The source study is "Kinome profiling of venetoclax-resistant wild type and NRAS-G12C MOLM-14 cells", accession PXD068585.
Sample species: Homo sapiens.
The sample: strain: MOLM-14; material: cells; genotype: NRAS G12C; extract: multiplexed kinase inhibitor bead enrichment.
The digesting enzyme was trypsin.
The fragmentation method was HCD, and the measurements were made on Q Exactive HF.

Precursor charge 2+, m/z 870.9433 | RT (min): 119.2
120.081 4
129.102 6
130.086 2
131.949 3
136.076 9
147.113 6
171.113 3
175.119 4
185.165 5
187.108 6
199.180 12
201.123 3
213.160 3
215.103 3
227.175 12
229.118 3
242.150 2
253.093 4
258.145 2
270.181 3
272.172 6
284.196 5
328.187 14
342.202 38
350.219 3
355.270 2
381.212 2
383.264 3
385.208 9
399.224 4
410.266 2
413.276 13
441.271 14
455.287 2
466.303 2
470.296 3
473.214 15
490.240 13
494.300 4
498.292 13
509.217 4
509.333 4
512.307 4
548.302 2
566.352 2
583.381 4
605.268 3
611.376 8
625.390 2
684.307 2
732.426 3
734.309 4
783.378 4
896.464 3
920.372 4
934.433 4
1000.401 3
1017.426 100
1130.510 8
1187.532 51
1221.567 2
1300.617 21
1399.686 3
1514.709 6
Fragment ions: 175.119 y1, 272.172 y2, 490.240 y3, 605.268 y4, 734.309 y5, 920.372 y7, 1017.426 y8, 509.217 y8^2+, 1130.510 y9, 1187.532 y10, 1300.617 y11, 1399.686 y12, 1514.709 y13, 227.175 b2, 342.202 b3, 441.271 b4, 611.376 b6, 473.214 y3-NH3, 1000.401 y8-NH3, 199.180 a2, 413.276 a4, 583.381 a6, 171.113 internal-IG, 185.165 internal-VI-CO, 187.108 internal-DV-CO, 201.123 internal-LD-CO, 213.160 internal-VI, 215.103 internal-DV, 229.118 internal-LD, 270.181 internal-VIG, 284.196 internal-IGL, 328.187 internal-LDV, 383.264 internal-VIGL, 385.208 internal-DVIG
Likeliest peptide: ILDVIGLPGEEDW[+31.9898]PR
Confidence: 0.90
PTMs: dioxidation on W13; Chemical formula: C78H121N19O26; Precursor error: -0.6 ppm; Matched intensity: 79%; Cleavages seen: 12 of 14; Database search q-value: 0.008; Species: Homo sapiens